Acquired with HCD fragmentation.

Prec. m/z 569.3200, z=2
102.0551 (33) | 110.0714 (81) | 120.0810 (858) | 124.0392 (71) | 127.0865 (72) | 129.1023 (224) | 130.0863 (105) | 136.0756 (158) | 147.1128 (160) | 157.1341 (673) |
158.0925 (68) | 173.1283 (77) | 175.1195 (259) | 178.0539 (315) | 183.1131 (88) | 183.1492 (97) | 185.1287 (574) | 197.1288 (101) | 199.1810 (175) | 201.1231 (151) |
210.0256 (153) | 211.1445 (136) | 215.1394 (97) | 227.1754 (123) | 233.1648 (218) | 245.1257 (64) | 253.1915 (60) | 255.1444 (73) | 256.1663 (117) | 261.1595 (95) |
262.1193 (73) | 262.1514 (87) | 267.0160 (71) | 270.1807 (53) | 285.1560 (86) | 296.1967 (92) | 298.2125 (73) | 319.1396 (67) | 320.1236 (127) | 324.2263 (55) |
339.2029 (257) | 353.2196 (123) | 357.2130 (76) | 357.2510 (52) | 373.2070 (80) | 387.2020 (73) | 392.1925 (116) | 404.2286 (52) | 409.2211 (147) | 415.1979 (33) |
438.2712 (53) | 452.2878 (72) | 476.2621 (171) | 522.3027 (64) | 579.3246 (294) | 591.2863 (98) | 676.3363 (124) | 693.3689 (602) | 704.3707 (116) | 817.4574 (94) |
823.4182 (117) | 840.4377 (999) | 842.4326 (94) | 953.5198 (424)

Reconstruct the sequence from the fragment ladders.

The precursor sits at m/z 569.3200 with charge 2+, so the neutral mass is 1136.625 Da.

y series (read from the C-terminus; start 19.018, water plus a proton):
y1 175.1195: +156.1017 = R
y2 262.1514: +87.0319 = S
y3 409.2211: +147.0697 = F
y4 522.3027: +113.0816 = L/I
y5 579.3246: +57.0219 = G
y6 693.3689: +114.0443 = N
y7 840.4377: +147.0688 = F
y8 953.5198: +113.0821 = L/I
MH+ - last y ion: 184.11 = possibly A + L/I

b-ion series, N-terminus onward, starting at 1.007 (a proton):
b2 185.1287: +184.1214 = possibly A + L/I
b3 298.2125: +113.0838 = L/I

Together the steps give [184.1214]LFNGLFSR, with each open stretch written as its mass. Read L as L or I.

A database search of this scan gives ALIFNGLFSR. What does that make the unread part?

The gap of 184.1214 is AL, calculated 184.121.
The whole peptide comes to 1136.634 Da, against 1136.625 measured.

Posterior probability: 0.90
Fragment ions:
- imm F, 120.0810
- a2, 157.1341
- y1-NH3, 158.0925
- y1, 175.1195
- b2, 185.1287
- internal LI-CO, 199.1810
- internal LI, 227.1754
- internal IF-CO, 233.1648
- y2-NH3, 245.1257
- internal IF, 261.1595
- internal FN, 262.1193
- y2, 262.1514
- internal NGL, 285.1560
- b3, 298.2125
- internal FNG, 319.1396
- y3-NH3, 392.1925
- y3, 409.2211
- y4, 522.3027
- y5, 579.3246
- y6-NH3, 676.3363
- y6, 693.3689
- y7-NH3, 823.4182
- y7, 840.4377
- y8, 953.5198